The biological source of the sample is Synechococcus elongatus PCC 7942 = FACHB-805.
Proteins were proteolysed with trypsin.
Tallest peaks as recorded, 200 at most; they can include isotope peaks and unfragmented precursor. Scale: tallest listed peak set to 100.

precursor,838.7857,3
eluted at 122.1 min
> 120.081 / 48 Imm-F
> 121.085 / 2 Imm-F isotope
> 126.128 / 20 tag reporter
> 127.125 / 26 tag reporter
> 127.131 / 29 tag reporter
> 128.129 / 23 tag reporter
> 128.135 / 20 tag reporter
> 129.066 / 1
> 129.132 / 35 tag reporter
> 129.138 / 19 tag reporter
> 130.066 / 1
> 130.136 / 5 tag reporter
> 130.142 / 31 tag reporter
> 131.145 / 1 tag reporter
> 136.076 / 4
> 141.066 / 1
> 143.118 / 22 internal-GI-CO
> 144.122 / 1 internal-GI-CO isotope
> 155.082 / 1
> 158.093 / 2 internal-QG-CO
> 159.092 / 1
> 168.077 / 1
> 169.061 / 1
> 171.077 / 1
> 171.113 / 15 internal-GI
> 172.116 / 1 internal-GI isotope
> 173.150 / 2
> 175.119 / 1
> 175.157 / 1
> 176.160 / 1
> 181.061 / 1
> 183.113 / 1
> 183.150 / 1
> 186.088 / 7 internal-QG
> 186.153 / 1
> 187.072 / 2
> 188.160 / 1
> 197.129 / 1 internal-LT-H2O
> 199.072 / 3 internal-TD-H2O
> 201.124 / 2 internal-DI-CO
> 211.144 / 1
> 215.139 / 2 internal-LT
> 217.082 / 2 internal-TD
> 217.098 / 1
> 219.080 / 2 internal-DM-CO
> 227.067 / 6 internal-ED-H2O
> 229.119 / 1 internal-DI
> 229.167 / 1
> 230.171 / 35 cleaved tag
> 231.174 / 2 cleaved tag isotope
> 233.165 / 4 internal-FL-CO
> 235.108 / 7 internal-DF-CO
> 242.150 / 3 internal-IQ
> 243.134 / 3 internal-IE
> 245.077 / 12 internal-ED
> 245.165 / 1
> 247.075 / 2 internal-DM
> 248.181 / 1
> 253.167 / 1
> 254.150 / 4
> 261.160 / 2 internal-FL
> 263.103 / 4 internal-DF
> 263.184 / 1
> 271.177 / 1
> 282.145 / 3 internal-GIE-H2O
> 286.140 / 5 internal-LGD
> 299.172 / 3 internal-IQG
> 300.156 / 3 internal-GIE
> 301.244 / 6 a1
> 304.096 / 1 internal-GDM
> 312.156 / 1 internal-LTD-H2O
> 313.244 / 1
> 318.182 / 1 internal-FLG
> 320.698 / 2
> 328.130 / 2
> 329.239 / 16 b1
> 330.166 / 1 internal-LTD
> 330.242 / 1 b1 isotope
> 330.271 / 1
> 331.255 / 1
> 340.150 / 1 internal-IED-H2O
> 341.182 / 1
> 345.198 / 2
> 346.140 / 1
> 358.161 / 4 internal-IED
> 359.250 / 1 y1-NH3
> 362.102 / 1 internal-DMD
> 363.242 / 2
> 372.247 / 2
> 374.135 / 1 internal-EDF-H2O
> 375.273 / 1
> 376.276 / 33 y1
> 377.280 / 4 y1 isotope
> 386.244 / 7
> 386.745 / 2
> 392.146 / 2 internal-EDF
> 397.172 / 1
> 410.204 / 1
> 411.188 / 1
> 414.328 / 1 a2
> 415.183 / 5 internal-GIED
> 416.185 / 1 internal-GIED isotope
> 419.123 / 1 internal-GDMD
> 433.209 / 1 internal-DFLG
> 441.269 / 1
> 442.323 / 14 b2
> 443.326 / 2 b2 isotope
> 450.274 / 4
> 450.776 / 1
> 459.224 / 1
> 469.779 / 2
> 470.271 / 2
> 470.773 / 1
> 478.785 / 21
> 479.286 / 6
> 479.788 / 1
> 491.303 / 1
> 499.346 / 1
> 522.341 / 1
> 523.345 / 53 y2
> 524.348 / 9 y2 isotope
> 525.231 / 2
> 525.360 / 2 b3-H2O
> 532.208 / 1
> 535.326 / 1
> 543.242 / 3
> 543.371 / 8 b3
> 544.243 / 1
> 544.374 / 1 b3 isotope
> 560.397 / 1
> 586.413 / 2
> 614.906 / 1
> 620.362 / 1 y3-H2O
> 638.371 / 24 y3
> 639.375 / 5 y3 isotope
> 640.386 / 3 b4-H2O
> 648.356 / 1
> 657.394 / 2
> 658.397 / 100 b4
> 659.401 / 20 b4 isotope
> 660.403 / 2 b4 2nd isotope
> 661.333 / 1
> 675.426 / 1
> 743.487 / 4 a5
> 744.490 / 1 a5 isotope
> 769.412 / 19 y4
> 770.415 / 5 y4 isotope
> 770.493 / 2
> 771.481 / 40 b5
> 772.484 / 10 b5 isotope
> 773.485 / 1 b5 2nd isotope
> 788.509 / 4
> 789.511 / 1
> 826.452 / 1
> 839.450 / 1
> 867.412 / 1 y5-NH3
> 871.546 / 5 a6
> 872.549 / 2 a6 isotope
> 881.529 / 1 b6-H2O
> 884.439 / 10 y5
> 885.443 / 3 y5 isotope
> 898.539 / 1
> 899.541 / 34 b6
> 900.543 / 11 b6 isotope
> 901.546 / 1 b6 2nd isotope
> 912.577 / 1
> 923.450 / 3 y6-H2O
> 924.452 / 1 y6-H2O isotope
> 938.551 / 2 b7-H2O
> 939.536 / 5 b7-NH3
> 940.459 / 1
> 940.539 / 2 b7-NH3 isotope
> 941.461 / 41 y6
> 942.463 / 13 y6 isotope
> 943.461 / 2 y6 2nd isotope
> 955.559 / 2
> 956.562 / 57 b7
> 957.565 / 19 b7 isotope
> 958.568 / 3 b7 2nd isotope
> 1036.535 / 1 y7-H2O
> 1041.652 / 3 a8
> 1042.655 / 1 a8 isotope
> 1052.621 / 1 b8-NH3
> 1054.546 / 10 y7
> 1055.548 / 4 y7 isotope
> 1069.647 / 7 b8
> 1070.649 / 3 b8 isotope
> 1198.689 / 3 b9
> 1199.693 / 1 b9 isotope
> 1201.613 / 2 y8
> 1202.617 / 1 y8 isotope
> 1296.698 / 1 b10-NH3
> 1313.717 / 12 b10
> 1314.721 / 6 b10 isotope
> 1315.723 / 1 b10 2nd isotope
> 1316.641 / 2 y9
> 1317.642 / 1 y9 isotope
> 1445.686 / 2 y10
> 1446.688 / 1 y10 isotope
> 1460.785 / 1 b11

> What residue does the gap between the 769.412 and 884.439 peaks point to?
The gap is 115.027, which matches aspartate (D), residue mass 115.027.

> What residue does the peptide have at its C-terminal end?
Lysine, i.e. K.

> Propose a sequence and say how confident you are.
- [TMT6plex]-VLTDIQGIEDFLGDMDFK[TMT6plex] - probable